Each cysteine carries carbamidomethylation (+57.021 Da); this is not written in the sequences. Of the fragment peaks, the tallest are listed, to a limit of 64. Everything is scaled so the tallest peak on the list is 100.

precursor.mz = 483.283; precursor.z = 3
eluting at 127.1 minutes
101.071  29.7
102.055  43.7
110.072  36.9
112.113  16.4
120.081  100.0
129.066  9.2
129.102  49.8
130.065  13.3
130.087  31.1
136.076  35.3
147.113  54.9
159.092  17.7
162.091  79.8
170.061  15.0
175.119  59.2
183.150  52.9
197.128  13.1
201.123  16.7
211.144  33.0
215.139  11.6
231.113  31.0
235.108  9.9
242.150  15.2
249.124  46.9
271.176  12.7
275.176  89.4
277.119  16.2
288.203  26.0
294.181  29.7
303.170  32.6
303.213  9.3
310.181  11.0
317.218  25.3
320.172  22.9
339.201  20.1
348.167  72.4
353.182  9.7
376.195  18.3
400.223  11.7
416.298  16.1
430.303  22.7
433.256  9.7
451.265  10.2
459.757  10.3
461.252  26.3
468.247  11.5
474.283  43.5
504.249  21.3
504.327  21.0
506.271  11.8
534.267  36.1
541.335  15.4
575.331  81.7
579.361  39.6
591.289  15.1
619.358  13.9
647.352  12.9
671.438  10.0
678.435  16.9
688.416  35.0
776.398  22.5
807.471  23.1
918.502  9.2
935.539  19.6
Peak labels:
y1 147.113
y2 303.213
y3 416.298
y4 579.361
y5 678.435
y6 807.471
y7 935.539
b2 303.170
b3 400.223
y1-H2O 129.102
y1-NH3 130.087
y7-NH3 918.502
y7-NH3 2+ 459.757
a1 112.113
a2 275.176
int. PLQ 339.201
int. YIR 433.256
int. PLQE 468.247
Imm-Q 101.071
Imm-E 102.055
Imm-Y 136.076
What it could be:
#1 (+26)-LYPLQEVYIRK [0.85]
Calculated monoisotopic mass: 1446.8235 Da | Matched intensity: 32% | Bonds covered: 9 of 10 | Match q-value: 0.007 | Protein match: Small ribosomal subunit protein eS1 (rps-3A, P48154) | Location: 202-212 | Organism: Caenorhabditis elegans | Neutral mass: 1446.827 Da

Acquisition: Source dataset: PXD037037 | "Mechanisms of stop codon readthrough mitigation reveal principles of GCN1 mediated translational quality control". The study's record names Caenorhabditis elegans and Homo sapiens. For digestion, trypsin was used. MS2 spectra: HCD, acquired on Q Exactive HF.